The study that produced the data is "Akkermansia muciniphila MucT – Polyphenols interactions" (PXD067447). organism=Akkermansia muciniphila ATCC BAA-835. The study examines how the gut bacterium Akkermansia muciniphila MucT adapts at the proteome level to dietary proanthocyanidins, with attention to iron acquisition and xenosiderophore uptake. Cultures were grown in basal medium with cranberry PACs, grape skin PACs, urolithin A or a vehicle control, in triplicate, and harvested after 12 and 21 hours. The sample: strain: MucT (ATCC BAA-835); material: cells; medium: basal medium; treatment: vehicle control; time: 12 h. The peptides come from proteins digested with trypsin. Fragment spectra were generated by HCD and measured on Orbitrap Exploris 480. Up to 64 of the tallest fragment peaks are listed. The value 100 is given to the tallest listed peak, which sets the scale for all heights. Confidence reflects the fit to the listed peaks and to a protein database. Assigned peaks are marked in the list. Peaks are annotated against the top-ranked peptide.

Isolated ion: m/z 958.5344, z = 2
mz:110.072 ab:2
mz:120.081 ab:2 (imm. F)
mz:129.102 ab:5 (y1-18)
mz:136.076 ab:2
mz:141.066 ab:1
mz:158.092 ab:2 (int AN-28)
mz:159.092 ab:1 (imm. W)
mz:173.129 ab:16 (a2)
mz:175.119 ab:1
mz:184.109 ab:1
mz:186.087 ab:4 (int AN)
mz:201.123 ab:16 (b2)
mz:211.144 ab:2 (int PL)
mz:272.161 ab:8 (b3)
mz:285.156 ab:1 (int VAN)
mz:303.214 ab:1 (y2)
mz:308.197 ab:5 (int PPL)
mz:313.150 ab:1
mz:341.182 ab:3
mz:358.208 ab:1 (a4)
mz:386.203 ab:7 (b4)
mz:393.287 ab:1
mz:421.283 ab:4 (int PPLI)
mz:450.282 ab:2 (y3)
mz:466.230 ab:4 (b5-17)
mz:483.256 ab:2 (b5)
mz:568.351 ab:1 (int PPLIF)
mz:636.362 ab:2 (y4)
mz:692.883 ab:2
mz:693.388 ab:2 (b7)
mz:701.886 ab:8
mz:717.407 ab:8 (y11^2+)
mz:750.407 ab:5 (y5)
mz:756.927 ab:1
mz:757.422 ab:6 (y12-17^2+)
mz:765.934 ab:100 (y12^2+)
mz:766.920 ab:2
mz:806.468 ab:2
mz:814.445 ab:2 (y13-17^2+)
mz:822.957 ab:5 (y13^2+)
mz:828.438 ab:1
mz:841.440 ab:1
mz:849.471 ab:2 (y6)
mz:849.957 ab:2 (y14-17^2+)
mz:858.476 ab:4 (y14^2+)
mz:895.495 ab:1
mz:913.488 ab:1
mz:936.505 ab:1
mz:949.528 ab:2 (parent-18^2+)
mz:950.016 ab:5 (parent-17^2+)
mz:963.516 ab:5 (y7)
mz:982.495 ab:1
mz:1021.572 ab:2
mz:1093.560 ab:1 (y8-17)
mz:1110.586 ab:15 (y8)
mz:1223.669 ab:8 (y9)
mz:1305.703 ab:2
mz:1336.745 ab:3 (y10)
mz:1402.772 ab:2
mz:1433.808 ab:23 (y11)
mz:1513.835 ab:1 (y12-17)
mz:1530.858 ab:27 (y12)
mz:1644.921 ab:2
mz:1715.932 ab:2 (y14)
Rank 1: TVANPPLIFNVNWFRK, 99%
Formula: C92H138N24O21; Theoretical neutral mass: 1915.0468 Da; Mass error: +3.9 ppm; Bonds covered: 13 of 15; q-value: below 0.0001; Protein: Phosphoenolpyruvate carboxykinase [GTP] (pckG, B2URF0); Position in protein: 491-506